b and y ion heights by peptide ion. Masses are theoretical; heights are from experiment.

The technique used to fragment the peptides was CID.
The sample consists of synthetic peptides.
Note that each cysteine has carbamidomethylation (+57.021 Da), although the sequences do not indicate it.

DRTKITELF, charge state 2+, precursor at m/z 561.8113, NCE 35
1. "166.086","29" <y1>
2. "251.143","4" <b4 2+>
3. "272.135","61" <b2>
4. "279.170","184" <y2>
5. "307.685","17" <b5 2+>
6. "358.208","46" <b6 2+>
7. "373.183","53" <b3>
8. "375.723","2" <y6 2+>
9. "408.213","88" <y3>
10. "422.730","222" <b7 2+>
11. "426.247","7" <y7 2+>
12. "479.272","999" <b8 2+>
13. "501.278","151" <b4>
14. "504.298","864" <y8 2+>
15. "509.261","39" <y4>
16. "614.362","340" <b5>
17. "622.345","12" <y5>
18. "715.410","102" <b6>
19. "750.440","12" <y6>
20. "844.452","361" <b7>
21. "851.487","26" <y7>
22. "957.536","60" <b8>

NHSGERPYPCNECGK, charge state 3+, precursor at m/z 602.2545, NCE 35
1. "182.586","1" <y3 2+>
2. "198.585","1" <b4 2+>
3. "204.134","7" <y2>
4. "247.107","1" <y4 2+>
5. "252.109","85" <b2>
6. "263.106","1" <b5 2+>
7. "304.129","4" <y5 2+>
8. "339.141","23" <b3>
9. "341.157","11" <b6 2+>
10. "364.165","34" <y3>
11. "384.144","4" <y6 2+>
12. "396.163","3" <b4>
13. "432.671","23" <y7 2+>
14. "471.215","17" <b8 2+>
15. "493.208","11" <y4>
16. "519.741","4" <b9 2+>
17. "525.205","6" <b5>
18. "562.729","11" <y9 2+>
19. "607.250","3" <y5>
20. "640.779","37" <y10 2+>
21. "656.778","8" <b11 2+>
22. "681.306","4" <b6>
23. "705.300","17" <y11 2+>
24. "721.299","39" <b12 2+>
25. "733.811","446" <y12 2+>
26. "767.281","5" <y6>
27. "777.327","999" <y13 2+>
28. "778.359","130" <b7>
29. "801.315","17" <b13 2+>
30. "829.825","33" <b14 2+>
31. "845.857","5" <y14 2+>
32. "864.334","34" <y7>
33. "941.422","11" <b8>
34. "1027.397","1" <y8>
35. "1124.450","17" <y9>
36. "1280.551","1" <y10>

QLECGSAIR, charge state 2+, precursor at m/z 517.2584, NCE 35
1. "175.119","284" <y1>
2. "242.150","121" <b2>
3. "288.203","336" <y2>
4. "332.166","241" <y6 2+>
5. "359.240","521" <y3>
6. "371.193","301" <b3>
7. "396.687","376" <y7 2+>
8. "446.272","254" <y4>
9. "453.229","32" <y8 2+>
10. "503.294","999" <y5>
11. "531.223","14" <b4>
12. "588.245","11" <b5>
13. "663.324","825" <y6>
14. "675.277","25" <b6>
15. "746.314","10" <b7>
16. "792.367","515" <y7>
17. "859.398","51" <b8>
18. "905.451","25" <y8>

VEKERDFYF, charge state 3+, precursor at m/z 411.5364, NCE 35
1. "166.086","159" <y1>
2. "229.118","54" <b2>
3. "243.632","1" <b4 2+>
4. "321.682","1" <b5 2+>
5. "329.150","12" <y2>
6. "357.213","1" <b3>
7. "374.177","1" <y5 2+>
8. "379.196","11" <b6 2+>
9. "438.698","3" <y6 2+>
10. "452.730","21" <b7 2+>
11. "476.218","12" <y3>
12. "486.256","2" <b4>
13. "502.745","61" <y7 2+>
14. "534.261","999" <b8 2+>
15. "567.267","62" <y8 2+>
16. "591.245","1" <y4>
17. "642.357","1" <b5>
18. "747.346","1" <y5>
19. "757.384","1" <b6>
20. "876.389","1" <y6>
21. "904.452","1" <b7>